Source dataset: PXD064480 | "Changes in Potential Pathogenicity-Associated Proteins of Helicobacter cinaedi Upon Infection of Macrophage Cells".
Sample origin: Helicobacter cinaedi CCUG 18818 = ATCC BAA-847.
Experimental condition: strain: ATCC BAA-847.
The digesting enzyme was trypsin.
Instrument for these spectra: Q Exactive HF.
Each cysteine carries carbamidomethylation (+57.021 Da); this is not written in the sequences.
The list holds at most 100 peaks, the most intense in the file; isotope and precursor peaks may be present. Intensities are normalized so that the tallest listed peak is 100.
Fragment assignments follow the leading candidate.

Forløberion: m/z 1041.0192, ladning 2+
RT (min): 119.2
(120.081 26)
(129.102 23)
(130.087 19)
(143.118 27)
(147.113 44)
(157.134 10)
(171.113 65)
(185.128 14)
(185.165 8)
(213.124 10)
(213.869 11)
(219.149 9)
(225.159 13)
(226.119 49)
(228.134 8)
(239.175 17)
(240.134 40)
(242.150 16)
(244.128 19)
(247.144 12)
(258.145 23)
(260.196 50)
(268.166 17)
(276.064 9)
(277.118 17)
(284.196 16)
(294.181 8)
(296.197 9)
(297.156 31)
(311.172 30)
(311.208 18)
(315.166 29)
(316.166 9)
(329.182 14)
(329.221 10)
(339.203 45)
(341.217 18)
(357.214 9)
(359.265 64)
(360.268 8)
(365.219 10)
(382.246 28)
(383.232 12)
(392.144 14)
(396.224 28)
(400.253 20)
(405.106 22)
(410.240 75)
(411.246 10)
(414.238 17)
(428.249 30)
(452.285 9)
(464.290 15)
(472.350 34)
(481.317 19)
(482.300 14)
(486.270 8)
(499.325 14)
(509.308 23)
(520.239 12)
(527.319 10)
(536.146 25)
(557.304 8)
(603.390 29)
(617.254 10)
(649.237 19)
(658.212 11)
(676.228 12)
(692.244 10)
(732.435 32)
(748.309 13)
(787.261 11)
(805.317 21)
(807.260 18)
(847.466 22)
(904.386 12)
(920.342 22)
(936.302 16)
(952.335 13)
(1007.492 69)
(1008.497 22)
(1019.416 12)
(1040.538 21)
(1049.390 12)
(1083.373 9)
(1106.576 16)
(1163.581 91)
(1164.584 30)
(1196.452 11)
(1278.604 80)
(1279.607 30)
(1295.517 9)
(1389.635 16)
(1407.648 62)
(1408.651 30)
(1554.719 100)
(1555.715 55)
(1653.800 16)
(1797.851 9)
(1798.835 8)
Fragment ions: 147.113 = y1 | 260.196 = y2 | 359.265 = y3 | 472.350 = y4 | 603.390 = y5 | 732.435 = y6 | 847.466 = y7 | 1007.492 = y8 | 1163.581 = y10 | 1278.604 = y11 | 1407.648 = y12 | 1554.719 = y13 | 1653.800 = y14 | 1797.851 = y16 | 171.113 = b2 | 284.196 = b3 | 341.217 = b4 | 428.249 = b5 | 527.319 = b6 | 129.102 = y1-H2O | 130.087 = y1-NH3 | 1389.635 = y12-H2O | 410.240 = b5-H2O | 509.308 = b6-H2O | 143.118 = a2 | 400.253 = a5 | 499.325 = a6 | 157.134 = int(AL-CO) | 185.128 = int(AL) | 219.149 = int(VF-CO) | 226.119 = int(GSV-H2O) | 240.134 = int(LGS-H2O) | 242.150 = int(ALG) | 244.128 = int(GSV) | 247.144 = int(VF) | 258.145 = int(LGS) | 276.064 = int(CD) | 277.118 = int(FE) | 329.182 = int(ALGS) | 357.214 = int(LGSV) | 392.144 = int(FED) | 405.106 = int(CDE) | 536.146 = int(CDEM) | 120.081 = Imm-F | 360.268 = y3 iso1 | 411.246 = b5-H2O iso1 | 1008.497 = y8 iso1 | 1164.584 = y10 iso1 | 1279.607 = y11 iso1 | 1408.651 = y12 iso1 | 1555.715 = y13 iso1
Interpretation: VALGSVFEDGVCDEMIVLK, near certain
PTMs: only the fixed ones; Calculated mass: 2080.0221 Da; Mass error: +0.9 ppm; Protein: GTP cyclohydrolase 1 (folE, A0ABN0BBA7); Residues: 59-77; Protein's organism: Helicobacter cinaedi; Precursor neutral mass: 2080.024 Da